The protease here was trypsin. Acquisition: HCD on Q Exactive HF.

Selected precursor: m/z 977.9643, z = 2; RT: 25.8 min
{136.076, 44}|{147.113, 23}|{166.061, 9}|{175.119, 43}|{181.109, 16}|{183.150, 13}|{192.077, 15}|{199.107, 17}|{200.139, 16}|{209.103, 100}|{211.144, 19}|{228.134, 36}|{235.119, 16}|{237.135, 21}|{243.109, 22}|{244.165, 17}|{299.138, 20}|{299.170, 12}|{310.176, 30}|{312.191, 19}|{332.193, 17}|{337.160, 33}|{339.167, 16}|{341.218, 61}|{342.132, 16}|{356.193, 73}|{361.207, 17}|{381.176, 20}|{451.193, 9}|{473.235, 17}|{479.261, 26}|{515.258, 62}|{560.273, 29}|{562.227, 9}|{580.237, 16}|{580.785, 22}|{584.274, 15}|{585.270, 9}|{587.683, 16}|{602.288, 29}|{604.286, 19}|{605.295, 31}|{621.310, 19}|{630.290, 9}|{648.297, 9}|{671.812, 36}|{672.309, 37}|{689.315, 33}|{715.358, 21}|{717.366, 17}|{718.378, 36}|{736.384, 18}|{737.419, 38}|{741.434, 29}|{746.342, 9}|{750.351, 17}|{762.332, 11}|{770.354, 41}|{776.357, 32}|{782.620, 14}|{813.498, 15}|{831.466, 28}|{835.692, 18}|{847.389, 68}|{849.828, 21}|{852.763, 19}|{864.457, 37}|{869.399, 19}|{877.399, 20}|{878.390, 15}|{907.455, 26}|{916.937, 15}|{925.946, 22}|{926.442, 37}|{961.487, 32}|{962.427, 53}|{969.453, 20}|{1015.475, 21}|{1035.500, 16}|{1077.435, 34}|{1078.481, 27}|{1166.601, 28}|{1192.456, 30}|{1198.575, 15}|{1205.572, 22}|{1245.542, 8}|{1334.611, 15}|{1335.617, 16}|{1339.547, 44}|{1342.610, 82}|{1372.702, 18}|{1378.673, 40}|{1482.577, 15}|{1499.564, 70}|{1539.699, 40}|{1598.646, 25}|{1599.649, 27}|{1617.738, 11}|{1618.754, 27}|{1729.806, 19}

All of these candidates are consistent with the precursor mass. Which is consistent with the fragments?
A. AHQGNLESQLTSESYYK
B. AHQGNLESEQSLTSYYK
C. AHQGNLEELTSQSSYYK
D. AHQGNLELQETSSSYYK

It is A, AHQGNLESQLTSESYYK.

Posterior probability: 99%
Fragment ions: 147.113 [y(1)], 310.176 [y(2)], 473.235 [y(3)], 560.273 [y(4)], 689.315 [y(5)], 776.357 [y(6)], 877.399 [y(7)], 1205.572 [y(10)], 1334.611 [y(11)], 1618.754 [y(14)], 209.103 [b(2)], 337.160 [b(3)], 621.310 [b(6)], 750.351 [b(7)], 1729.806 [y(15)-NH3], 604.286 [b(6)-NH3], 181.109 [a(2)], 969.453 [prec-NH3++], 136.076 [imm. Y], 1335.617 [y(11) isotope]